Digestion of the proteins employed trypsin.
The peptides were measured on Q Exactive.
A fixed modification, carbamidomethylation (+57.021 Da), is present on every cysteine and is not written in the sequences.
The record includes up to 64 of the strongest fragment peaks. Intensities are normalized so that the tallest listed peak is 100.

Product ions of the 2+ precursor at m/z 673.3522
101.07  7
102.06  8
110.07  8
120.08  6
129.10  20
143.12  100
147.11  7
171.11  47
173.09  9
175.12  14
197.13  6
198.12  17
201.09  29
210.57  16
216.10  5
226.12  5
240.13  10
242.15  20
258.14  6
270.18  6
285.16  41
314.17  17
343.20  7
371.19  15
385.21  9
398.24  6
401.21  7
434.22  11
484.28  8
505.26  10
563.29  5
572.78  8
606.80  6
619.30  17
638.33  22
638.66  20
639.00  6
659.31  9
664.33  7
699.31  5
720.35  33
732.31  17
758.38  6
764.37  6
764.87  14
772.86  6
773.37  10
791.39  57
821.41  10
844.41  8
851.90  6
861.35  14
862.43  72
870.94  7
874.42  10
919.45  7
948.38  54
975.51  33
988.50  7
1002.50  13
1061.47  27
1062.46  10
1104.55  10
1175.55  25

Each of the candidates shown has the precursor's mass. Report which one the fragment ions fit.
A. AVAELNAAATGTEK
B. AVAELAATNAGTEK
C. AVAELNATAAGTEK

B - AVAELAATNAGTEK.

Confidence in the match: 99%
Matched peaks: 102.06 = immonium E, 129.10 = y1-H2O, 143.12 = a2, 147.11 = y1, 171.11 = b2, 173.09 = int. AT, 201.09 = int. AE, 216.10 = int. TN, 242.15 = b3, 258.14 = y2-H2O, 314.17 = int. AEL, 343.20 = a4, 371.19 = b4, 385.21 = int. AELA, 434.22 = y4, 484.28 = b5, 505.26 = y5, 619.30 = y6, 720.35 = y7, 773.37 = y8-H2O, 791.39 = y8, 844.41 = y9-H2O, 862.43 = y9, 975.51 = y10, 1104.55 = y11